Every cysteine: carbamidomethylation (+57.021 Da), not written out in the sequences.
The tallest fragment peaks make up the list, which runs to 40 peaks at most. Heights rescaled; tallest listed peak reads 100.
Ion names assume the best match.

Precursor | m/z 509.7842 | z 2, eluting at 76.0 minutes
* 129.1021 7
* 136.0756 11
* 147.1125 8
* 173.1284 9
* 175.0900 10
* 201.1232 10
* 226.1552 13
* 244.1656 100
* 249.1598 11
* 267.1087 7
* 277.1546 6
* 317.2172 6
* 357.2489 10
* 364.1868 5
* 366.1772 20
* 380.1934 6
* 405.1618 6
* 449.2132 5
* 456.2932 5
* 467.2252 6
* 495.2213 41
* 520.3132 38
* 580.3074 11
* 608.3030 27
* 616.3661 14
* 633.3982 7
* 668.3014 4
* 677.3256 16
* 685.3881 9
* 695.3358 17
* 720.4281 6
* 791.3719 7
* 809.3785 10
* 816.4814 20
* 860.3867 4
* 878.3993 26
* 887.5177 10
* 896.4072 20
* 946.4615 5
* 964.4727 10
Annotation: 129.1021 -> y1-H2O, 147.1125 -> y1, 175.0900 -> a2, 317.2172 -> y3, 616.3661 -> y6, 816.4814 -> y8, 887.5177 -> y9
Best hit: MASIAEVLGK (0.90)
Modified residues: none; Calculated monoisotopic mass: 1017.5529 Da; Cleavages seen: 5 of 9; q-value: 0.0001

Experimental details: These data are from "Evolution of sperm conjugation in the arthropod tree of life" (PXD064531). The digesting enzyme was trypsin. Recorded on Orbitrap Fusion Lumos.